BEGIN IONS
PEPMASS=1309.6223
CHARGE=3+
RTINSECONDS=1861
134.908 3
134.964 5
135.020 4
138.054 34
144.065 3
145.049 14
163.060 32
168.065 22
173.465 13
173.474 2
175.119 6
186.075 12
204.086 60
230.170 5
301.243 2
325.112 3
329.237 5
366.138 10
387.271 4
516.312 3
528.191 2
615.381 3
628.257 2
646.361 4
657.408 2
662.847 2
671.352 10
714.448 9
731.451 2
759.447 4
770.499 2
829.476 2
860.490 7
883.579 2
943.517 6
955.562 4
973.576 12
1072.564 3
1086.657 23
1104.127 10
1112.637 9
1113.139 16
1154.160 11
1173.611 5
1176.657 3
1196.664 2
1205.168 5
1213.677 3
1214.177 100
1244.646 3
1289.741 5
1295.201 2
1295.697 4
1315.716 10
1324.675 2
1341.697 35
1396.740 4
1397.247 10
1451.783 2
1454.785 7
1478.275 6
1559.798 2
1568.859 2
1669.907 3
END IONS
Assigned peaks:
175.119  y1
387.271  y3
516.312  y4
615.381  y5
714.448  y6
829.476  y7
943.517  y8
1072.564  y9
1173.611  y10
1244.646  y11
1341.697  y12
671.352  y12²⁺
1454.785  y13
329.237  b1
657.408  b4
770.499  b5
883.579  b6
1324.675  y12-NH3
301.243  a1
138.054  HexNAc fragment
144.065  HexNAc fragment
168.065  HexNAc-2H2O
186.075  HexNAc-H2O
204.086  HexNAc
366.138  HexHexNAc
528.191  Hex2HexNAc
1112.637  Y0²⁺
1214.177  Y1²⁺
1315.716  Y2²⁺
1396.740  Y3²⁺
628.257  internal-PATEND
230.170  whole tag
1113.139  Y0²⁺ 13C
1397.247  Y3²⁺ 13C
Putative IDs:
1. [TMT6plex]-VN[Glycan:HexNAc2Hex8]ITILPATENDVVEIVR (90%)
Modified residues: a TMT 6/10/11-plex tag on the N-terminus and an N-glycan of composition HexNAc2Hex8 on N2
Theoretical neutral mass: 3925.8491 Da
Error: -1.0 ppm
Share of listed intensity explained: 68%
Cleavages seen: 14 of 17
Protein: Putative FAD binding protein (CTHT_0046740, G0S9Q6)
Residues: 87-104
Protein's organism: Chaetomium thermophilum

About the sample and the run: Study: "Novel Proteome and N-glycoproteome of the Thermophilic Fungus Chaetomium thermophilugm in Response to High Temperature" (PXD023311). This one is from Thermochaetoides thermophila. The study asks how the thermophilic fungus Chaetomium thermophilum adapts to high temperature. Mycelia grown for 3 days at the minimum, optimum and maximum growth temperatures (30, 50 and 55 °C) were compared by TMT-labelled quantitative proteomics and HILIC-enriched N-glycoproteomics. Conditions of this sample: strain: CGMCC 3.17990; material: mycelium; medium: CCM medium; time: 3 days growth; temperature: 30, 50 and 55 °C mixed in one TMT set; fraction: 18. The peptides result from digestion with trypsin. Spectra from Q Exactive Plus, fragmentation method HCD.